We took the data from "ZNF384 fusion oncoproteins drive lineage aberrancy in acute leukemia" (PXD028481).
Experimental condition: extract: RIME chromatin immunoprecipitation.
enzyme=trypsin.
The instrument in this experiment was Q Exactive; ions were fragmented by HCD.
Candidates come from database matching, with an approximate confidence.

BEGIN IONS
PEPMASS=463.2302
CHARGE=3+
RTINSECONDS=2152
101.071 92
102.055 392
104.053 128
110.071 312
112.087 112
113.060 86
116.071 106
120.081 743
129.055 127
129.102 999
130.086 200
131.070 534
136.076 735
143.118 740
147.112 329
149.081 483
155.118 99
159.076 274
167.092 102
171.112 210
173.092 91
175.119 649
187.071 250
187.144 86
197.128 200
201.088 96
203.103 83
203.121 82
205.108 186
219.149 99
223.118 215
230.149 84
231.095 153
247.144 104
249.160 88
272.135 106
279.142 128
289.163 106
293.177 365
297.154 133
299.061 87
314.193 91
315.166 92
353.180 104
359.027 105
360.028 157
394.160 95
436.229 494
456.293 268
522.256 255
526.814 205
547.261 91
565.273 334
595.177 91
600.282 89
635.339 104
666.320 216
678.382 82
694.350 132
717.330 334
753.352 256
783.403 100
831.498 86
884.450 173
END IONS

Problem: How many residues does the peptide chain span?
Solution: It has 11 residues.

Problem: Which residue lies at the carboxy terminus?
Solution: That is arginine (R).

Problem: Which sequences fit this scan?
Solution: KTEYISTEFNR (90%)

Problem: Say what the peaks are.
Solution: 175.119 y1 | 289.163 y2 | 436.229 y3 | 565.273 y4 | 666.320 y5 | 753.352 y6 | 230.149 b2 | 522.256 b4 | 635.339 b5 | 272.135 y2-NH3 | 547.261 y4-H2O | 353.180 b6-NH3++ | 694.350 parent++ | 394.160 int. TEY | 102.055 imm. E | 112.087 imm. R-NH3 | 120.081 imm. F | 136.076 imm. Y